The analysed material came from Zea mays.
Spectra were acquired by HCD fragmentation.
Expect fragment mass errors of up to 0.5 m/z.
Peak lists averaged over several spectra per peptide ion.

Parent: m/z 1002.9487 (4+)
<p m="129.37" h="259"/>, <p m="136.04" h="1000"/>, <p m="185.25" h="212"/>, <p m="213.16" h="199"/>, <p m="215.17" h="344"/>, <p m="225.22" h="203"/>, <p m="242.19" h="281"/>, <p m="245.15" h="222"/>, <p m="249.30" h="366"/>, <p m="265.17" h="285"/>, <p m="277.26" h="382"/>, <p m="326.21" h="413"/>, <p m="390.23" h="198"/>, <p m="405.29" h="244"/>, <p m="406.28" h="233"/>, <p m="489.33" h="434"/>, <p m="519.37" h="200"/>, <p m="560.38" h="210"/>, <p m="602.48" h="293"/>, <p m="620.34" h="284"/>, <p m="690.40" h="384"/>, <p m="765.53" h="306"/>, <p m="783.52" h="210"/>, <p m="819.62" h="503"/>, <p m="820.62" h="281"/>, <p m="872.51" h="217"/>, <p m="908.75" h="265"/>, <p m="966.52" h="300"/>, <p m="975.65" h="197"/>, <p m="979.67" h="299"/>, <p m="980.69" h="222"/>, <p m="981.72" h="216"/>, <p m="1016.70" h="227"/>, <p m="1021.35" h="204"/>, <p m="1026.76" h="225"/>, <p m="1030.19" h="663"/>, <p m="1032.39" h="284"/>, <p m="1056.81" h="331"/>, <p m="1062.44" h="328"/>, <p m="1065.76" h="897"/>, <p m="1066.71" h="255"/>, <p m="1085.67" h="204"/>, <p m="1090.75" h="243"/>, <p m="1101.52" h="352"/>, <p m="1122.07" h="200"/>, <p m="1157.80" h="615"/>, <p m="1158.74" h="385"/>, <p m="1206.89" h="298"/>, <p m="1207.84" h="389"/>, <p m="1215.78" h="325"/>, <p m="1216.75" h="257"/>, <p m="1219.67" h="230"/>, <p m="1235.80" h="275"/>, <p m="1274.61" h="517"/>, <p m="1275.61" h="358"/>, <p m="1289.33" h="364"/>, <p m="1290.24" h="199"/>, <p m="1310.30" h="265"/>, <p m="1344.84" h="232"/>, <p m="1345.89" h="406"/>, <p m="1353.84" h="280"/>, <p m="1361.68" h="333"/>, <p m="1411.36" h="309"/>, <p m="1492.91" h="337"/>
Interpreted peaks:
m/z 136.04: Imm-Y
m/z 215.17: a2
m/z 225.22: b2-H2O
m/z 277.26: y4++ or y2-NH3
m/z 326.21: b3-H2O
m/z 405.29: y3-NH3
m/z 489.33: b4-H2O
m/z 602.48: b5-H2O
m/z 620.34: b5
m/z 690.40: y5
m/z 783.52: b6
m/z 966.52: b16-H2O++
m/z 975.65: b16++
m/z 1062.44: y8
m/z 1065.76: y18++
m/z 1101.52: y19++
m/z 1215.78: y21++
m/z 1274.61: y10
m/z 1275.61: y10 isotope
m/z 1289.33: y22++
m/z 1361.68: y11
m/z 1411.36: y24++
m/z 1492.91: y25++
Proposed peptide: ELTYLYIQYDEFDNAATTIMN[+0.9840]HSPDAWDHMQFK
Assignment confidence: 70%
Could also be: ELTYLYIQYDEFDN[+0.9840]AATTIMNHSPDAWDHMQFK, 20%; ELTYLYIQ[+0.9840]YDEFDNAATTIMNHSPDAWDHMQFK, 10%